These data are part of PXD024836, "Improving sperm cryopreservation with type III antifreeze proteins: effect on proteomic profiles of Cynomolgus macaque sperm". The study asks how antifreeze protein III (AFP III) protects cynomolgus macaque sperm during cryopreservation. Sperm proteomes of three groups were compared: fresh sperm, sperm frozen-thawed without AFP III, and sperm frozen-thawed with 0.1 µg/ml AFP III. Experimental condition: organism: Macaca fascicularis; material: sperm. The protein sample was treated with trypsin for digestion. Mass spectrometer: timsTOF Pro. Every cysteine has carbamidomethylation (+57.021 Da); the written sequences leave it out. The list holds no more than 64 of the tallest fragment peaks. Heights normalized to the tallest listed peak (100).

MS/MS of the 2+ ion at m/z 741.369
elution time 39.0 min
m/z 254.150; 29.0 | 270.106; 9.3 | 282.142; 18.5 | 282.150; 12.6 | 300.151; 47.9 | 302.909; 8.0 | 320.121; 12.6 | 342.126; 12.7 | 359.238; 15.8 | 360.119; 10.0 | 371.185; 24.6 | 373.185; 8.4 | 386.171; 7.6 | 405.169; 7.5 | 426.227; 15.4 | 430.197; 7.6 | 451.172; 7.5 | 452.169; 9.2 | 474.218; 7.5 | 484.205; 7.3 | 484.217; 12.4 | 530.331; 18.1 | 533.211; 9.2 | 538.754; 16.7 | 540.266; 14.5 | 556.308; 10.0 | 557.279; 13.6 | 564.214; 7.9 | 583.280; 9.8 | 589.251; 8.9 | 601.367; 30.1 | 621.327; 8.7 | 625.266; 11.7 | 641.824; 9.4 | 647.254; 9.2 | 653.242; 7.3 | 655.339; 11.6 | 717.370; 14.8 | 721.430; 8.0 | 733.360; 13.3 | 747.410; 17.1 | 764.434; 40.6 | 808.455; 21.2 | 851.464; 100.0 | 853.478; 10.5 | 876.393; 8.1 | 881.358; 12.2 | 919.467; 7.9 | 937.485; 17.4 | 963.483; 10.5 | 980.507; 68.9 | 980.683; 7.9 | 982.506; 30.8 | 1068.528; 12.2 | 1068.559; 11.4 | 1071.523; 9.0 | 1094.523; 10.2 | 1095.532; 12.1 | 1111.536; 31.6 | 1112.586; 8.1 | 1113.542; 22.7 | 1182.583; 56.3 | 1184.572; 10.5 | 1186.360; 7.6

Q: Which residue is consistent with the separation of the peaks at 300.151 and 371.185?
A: A gap of 71.034 fits alanine (A), residue mass 71.037.

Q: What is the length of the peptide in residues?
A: It has 13 residues.

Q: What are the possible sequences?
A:
- EAVAMESYAK[+43.0058]ALR, probability 90%

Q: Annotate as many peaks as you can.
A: y3 at 359.24; y4 at 530.33; y5 at 601.37; y6 at 764.43; y7 at 851.46; y8 at 980.51; y9 at 1111.54; y10 at 1182.58; b3 at 300.15; b4 at 371.19; b8 at 881.36; y6-NH3 at 747.41; y8-NH3 at 963.48; y9-NH3 at 1094.52; y10-NH3++ at 583.28; b3-H2O at 282.14; b5-H2O at 484.22; b11-NH3++ at 589.25; internal-AVAM at 373.19; y9-NH3 13C at 1095.53

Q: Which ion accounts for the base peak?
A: Identity of m/z 851.464: y7 - the last 7 residues (SYAKALR), charge 1+.